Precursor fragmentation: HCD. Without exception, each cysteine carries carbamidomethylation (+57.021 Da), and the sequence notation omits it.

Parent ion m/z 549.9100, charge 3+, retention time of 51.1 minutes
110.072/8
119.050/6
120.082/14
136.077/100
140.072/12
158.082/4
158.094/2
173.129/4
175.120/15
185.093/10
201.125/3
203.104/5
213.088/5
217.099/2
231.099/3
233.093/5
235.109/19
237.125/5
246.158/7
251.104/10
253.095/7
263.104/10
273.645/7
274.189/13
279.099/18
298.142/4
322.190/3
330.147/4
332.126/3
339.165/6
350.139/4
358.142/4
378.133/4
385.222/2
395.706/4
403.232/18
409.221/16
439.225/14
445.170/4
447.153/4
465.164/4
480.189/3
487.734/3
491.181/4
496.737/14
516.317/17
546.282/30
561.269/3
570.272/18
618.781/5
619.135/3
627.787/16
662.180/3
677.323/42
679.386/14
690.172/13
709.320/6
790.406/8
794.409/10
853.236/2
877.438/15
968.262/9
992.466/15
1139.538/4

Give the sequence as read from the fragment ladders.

Since the precursor at m/z 549.9100 has charge 3+, its neutral mass is 1646.708 Da.

y ladder, starting at 19.018 for water plus a proton, read from the C-terminus:
y1 175.120: +156.102 = R
y2 246.158: +71.038 = A
y3 409.221: +163.063 = Y
y4 546.282: +137.061 = H
y5 677.323: +131.041 = M
y6 790.406: +113.083 = L/I
y7 877.438: +87.032 = S
y8 992.466: +115.028 = D
y9 1139.538: +147.072 = F
From the final y ion to the full peptide (MH+): 508.18 = an unresolved gap

Result: <508.18>FDSLMHYAR, incomplete where a mass is shown. Mass does not tell L from I, so L stands for either.

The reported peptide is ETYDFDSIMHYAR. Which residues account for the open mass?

ETYD weighs 508.181, for the gap of 508.18.
The whole peptide comes to 1646.704 Da, against 1646.708 measured.

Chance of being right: 99%
Explained peaks:
mz,ion
136.077,immonium Y
677.323,y5+
546.282,y4+
235.109,YA internal
570.272,y9++
279.099,YD internal
627.787,y10++
409.221,y3+
175.120,y1+
877.438,y7+
992.466,y8+
496.737,y8++
120.082,immonium F
439.225,y7++
263.104,DF internal
251.104,YD-CO internal
790.406,y6+
110.072,immonium H
246.158,y2+
273.645,y4++
339.165,y5++
709.320,y11++
203.104,a2+
618.781,y10-H2O++
213.088,b2-H2O+
1139.538,y9+
173.129,SI-CO internal
465.164,DFDS internal
350.139,FDS internal
378.133,DFD internal
395.706,y6++
491.181,b4-H2O+
332.126,FDS-H2O internal
561.269,y9-H2O++
487.734,y8-H2O++
231.099,b2+
201.125,SI internal
158.094,y1-NH3+